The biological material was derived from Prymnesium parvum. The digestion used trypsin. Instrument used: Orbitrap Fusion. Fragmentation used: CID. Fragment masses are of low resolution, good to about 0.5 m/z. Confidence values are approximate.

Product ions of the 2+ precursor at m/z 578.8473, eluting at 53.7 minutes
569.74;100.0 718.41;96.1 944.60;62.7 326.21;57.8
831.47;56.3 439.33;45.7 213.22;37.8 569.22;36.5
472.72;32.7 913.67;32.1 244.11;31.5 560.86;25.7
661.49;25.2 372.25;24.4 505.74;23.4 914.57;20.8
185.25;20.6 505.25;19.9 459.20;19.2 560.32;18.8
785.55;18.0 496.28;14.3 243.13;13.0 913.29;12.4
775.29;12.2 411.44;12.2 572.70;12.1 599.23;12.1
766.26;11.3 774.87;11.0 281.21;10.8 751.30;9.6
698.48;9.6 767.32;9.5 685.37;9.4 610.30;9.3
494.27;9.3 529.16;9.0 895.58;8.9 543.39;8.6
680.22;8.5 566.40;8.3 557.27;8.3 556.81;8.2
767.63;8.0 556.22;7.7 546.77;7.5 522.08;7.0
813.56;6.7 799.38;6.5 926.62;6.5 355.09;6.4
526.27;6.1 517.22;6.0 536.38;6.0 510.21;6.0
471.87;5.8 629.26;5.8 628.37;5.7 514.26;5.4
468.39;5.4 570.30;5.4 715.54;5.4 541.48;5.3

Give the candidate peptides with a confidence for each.
VIIIGTTSQPK 0.99

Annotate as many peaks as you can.
185.25 = a2, 213.22 = b2, 244.11 = y2, 326.21 = b3, 355.09 = y3-17, 372.25 = y3, 411.44 = a4, 439.33 = b4, 459.20 = y4, 468.39 = a5, 472.72 = y9^2, 496.28 = b5, 543.39 = y5-17, 560.32 = y5, 569.74 = precursor-18^2, 661.49 = y6, 698.48 = b7, 718.41 = y7, 785.55 = b8, 813.56 = y8-18, 831.47 = y8, 895.58 = b9-18, 913.67 = b9, 914.57 = b9 isotope, 926.62 = y9-18, 944.60 = y9

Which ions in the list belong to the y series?
y2, y3, y4, y5, y6, y7, y8 and y9.